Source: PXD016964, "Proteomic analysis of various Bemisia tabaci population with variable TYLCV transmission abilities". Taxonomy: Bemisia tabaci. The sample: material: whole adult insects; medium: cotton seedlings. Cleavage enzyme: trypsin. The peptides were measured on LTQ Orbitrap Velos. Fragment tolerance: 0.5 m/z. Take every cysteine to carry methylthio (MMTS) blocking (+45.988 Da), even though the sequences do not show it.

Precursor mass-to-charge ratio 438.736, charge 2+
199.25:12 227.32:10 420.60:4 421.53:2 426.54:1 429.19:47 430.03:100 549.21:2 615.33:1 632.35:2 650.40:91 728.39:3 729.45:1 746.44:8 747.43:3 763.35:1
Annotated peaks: y6 (650.40); b2 (227.32); y6-H2O (632.35); y7-NH3 (746.44); a2 (199.25); precursor-H2O^2 (430.03); y7-NH3 iso1 (747.43)
Peptide call: LITEDASK, 99%
PTMs: none
Chemical formula: C37H65N9O15
Bond coverage: 1 of 7
Protein match: Isocitrate dehydrogenase [NAD] subunit, mitochondrial (BEMITA_LOCUS4779, A0A9P0A730)
Species: Bemisia tabaci
Observed mass: 875.457 Da